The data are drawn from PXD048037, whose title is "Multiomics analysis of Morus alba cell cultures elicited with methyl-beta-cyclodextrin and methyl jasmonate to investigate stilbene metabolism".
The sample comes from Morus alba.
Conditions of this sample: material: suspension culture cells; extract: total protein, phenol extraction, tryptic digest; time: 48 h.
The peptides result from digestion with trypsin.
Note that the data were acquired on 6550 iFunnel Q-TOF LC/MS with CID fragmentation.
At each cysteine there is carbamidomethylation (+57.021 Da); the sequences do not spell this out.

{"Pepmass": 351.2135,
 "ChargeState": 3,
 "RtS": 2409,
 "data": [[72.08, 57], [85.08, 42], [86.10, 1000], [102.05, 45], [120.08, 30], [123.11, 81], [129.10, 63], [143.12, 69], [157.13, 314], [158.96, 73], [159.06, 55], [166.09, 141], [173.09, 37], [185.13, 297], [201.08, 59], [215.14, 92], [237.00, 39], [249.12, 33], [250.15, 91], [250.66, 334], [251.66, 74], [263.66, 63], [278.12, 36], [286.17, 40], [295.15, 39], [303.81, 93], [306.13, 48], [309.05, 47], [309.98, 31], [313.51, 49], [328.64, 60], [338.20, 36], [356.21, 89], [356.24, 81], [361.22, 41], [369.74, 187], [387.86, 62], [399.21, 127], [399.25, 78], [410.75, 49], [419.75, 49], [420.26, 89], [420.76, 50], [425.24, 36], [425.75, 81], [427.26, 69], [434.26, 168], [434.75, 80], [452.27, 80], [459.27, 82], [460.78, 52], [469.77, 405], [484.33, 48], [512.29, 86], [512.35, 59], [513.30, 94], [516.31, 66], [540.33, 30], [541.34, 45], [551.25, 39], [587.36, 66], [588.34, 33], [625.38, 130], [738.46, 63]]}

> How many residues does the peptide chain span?
9 residues in total.

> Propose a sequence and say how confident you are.
IAEILISHR
Estimated confidence: confident, 99%
Other possibilities: none

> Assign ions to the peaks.
86.10 imm L/I, 157.13 a2, 185.13 b2, 286.17 a3, 295.15 y2-NH3, 361.22 y6-NH3²⁺, 369.74 y6²⁺, 399.21 y3, 425.24 y7-H2O²⁺, 427.26 b4, 434.26 y7²⁺, 460.78 y8-H2O²⁺, 469.77 y8²⁺, 512.29 y4, 512.35 a5, 540.33 b5, 625.38 y5, 738.46 y6

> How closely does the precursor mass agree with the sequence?
+0.1 ppm, based on a calculated m/z of 351.2135.

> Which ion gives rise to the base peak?
For m/z 86.10, the assignment is imm L/I: the immonium ion of leucine or isoleucine.

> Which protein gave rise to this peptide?
26S proteasome non-ATPase regulatory subunit 10 (L484_004246, W9RCP0, Morus notabilis), residues 154 to 162.